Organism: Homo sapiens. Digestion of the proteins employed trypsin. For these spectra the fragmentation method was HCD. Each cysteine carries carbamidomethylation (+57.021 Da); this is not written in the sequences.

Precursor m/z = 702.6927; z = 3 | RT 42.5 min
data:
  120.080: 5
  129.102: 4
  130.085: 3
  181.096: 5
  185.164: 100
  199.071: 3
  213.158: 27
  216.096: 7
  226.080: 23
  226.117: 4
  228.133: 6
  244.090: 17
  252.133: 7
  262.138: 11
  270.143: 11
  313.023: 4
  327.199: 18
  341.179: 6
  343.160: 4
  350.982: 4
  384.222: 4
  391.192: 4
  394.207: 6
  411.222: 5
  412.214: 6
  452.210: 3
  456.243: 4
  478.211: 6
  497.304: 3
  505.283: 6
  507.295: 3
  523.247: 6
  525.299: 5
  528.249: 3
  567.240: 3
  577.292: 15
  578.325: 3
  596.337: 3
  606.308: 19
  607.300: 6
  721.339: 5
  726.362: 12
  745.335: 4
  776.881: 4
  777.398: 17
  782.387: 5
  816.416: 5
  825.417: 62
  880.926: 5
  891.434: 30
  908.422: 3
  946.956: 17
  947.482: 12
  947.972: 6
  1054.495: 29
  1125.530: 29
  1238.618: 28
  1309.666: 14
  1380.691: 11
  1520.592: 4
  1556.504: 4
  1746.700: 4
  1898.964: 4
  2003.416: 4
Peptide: VINEPTAAALAYGLDKSEDK with an M+1 precursor, fairly confident, 90%
Mods: none | Formula: C92H149N23O33 | Species: Homo sapiens | Precursor neutral mass: 2105.056 Da (M+1 peak) | Residues whose order the peaks leave open: V1-I2, G13-L14, S17-E18, D19-K20
Interpreted peaks:
185.16  a2
825.42  y16++
891.43  y8
1125.53  y10
1054.50  y9
1238.62  y11
213.16  b2
226.08  int NE-H2O
606.31  y5
327.20  b3
244.09  int NE
946.96  y18++
1309.67  y12
726.36  y14++
262.14  y2
1380.69  y13
270.14  int PTA
216.10  int NE-CO
252.13  int PTA-H2O
478.21  y4
228.13  int IN
412.21  int PTAAA
341.18  int PTAA
880.93  y17-H2O++
721.34  y6
525.30  int PTAAAL
129.10  y1-H2O
456.24  b4
776.88  y15++
130.09  y1-NH3